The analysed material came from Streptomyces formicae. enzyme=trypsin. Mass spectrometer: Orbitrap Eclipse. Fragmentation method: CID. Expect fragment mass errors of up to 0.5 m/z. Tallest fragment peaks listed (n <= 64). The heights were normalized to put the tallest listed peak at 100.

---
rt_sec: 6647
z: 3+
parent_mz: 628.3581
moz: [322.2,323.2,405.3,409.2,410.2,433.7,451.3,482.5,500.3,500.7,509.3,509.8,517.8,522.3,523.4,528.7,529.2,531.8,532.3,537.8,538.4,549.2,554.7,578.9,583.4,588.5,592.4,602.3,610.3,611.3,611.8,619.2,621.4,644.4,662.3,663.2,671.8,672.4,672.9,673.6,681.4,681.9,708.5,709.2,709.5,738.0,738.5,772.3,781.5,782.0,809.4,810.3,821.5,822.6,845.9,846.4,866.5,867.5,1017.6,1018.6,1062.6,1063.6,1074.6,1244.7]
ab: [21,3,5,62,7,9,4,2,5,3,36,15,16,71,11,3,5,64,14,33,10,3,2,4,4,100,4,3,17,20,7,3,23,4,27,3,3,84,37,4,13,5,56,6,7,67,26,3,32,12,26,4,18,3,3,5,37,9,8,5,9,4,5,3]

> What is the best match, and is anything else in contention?
[TMTpro]-DEIFGPVLSVLSFR (high, 99%)

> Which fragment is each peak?
588.5 (b8^2+), 672.4 (b10-H2O^2+), 522.3 (y4), 738.0 (b11^2+), 531.8 (b7^2+), 409.2 (y3), 708.5 (y6), 866.5 (b5), 509.3 (y9^2+), 537.8 (y10^2+), 781.5 (b12^2+), 662.3 (b3), 809.4 (b4), 621.4 (y5), 322.2 (y2), 611.3 (y11^2+), 821.5 (y7), 681.4 (b10^2+), 523.4 (y4 iso1), 1062.6 (b7), 867.5 (b5 iso1), 433.7 (b5^2+), 1017.6 (y9), 410.2 (y3 iso1), 1018.6 (y9 iso1), 1074.6 (y10), 1063.6 (b7 iso1), 644.4 (b3-H2O), 810.3 (b4 iso1), 663.2 (b3 iso1), 549.2 (b2), 822.6 (y7 iso1), 1244.7 (b9-H2O)

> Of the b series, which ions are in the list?
b2, b3, b4, b5, b7, b8, b10, b11 and b12.

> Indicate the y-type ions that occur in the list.
y2, y3, y4, y5, y6, y7, y9, y10 and y11.

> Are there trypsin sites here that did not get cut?
No missed sites.